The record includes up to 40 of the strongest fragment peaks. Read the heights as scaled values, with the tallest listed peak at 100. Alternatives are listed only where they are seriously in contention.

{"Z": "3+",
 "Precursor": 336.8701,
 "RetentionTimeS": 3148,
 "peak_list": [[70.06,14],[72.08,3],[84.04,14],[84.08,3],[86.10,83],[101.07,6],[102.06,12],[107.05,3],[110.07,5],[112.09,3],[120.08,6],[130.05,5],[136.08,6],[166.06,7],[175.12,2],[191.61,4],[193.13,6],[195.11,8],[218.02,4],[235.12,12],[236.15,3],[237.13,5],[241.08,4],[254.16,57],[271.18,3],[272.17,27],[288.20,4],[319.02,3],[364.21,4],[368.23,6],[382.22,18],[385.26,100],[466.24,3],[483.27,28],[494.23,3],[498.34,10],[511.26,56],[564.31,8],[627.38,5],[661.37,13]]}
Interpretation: RPQELPRL 99%
Elemental formula: C44H77N15O12
Matched intensity: 79%
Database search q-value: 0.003
Taxon: Homo sapiens
Neutral mass: 1007.588 Da
Residues whose order the peaks leave open: R1-P2, R7-L8
Fragment annotation: y2 at 288.20; y3 at 385.26; y3++ at 193.13; y4 at 498.34; y5 at 627.38; b2 at 254.16; b3 at 382.22; b3++ at 191.61; b4 at 511.26; y2-NH3 at 271.18; y3-NH3 at 368.23; b2-H2O at 236.15; b2-NH3 at 237.13; b3-H2O at 364.21; b4-NH3 at 494.23; a4 at 483.27; imm(P) at 70.06; imm(E-H2O) at 84.04; imm(L/I) at 86.10; imm(Q) at 101.07; imm(E) at 102.06; imm(R-NH3) at 112.09

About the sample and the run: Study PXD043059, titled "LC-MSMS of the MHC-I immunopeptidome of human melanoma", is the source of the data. The sample material stems from Homo sapiens. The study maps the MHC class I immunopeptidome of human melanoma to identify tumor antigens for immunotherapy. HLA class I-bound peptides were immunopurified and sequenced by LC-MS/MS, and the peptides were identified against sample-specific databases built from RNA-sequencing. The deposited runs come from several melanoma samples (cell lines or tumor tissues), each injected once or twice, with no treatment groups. Sample conditions: extract: MHC class I immunoprecipitated peptides. No enzymatic digestion preceded the measurement of these peptides. Acquisition instrument: orbitrap.